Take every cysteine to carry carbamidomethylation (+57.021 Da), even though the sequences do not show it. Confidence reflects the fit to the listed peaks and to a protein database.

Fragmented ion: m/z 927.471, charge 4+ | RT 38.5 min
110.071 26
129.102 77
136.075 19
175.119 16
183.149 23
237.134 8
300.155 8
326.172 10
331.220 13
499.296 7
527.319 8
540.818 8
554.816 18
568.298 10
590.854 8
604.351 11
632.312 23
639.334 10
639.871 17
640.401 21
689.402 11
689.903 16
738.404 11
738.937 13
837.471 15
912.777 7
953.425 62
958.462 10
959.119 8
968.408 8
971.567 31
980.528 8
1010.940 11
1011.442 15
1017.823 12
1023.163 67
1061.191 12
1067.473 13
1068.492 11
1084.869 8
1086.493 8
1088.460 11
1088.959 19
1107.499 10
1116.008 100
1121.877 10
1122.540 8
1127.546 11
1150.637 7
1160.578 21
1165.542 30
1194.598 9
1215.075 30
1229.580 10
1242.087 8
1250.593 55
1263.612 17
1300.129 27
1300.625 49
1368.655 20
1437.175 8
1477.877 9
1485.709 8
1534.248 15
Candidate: KVVEALPPHHVAVVPLDSYYNDTTELTEEERR
ID confidence: 99%
Could also be: none found
Modifications: none | Elemental formula: C164H256N44O54 | Theoretical neutral mass: 3705.8639 Da | Bond coverage: 18 of 31 | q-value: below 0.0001 | Protein's organism: Prevotella intermedia | Measured neutral mass: 3705.855 Da | Order taken from the database: K1-V2, E4-A5, S18-D22, T23-E30
Fragment matches: 110.071 [immonium H], 136.075 [immonium Y], 175.119 [y(1)], 237.134 [internal-HV], 300.155 [internal-VEA], 326.172 [internal-PLD], 331.220 [y(2)], 527.319 [b(5)], 554.816 [b(10)^2], 568.298 [internal-PPHHV], 604.351 [b(11)^2], 632.312 [y(10)^2], 639.334 [internal-PPHHVA], 639.871 [b(12)^2], 640.401 [b(6)], 689.402 [b(13)^2], 689.903 [b(13)^2 iso1], 738.937 [b(14)^2], 912.777 [y(23)^3], 953.425 [y(15)^2], 958.462 [y(24)^3], 971.567 [b(9)], 1010.940 [y(16)^2], 1011.442 [y(16)^2 iso1], 1023.163 [y(26)^3], 1067.473 [y(17)^2], 1107.499 [y(18)-17^2], 1116.008 [y(18)^2], 1127.546 [y(29)^3], 1160.578 [y(30)^3], 1165.542 [y(19)^2], 1215.075 [y(20)^2], 1242.087 [y(21)-17^2], 1250.593 [y(21)^2], 1263.612 [y(10)], 1300.129 [y(22)^2], 1300.625 [y(22)^2 iso1], 1368.655 [y(23)^2], 1437.175 [y(24)^2], 1485.709 [y(25)^2], 1534.248 [y(26)^2]

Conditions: The sample was obtained from Prevotella intermedia ATCC 25611 = DSM 20706. Recorded for this sample: strain: ATCC 25611. Proteins were cut into peptides with trypsin. Instrument = Orbitrap Fusion Lumos.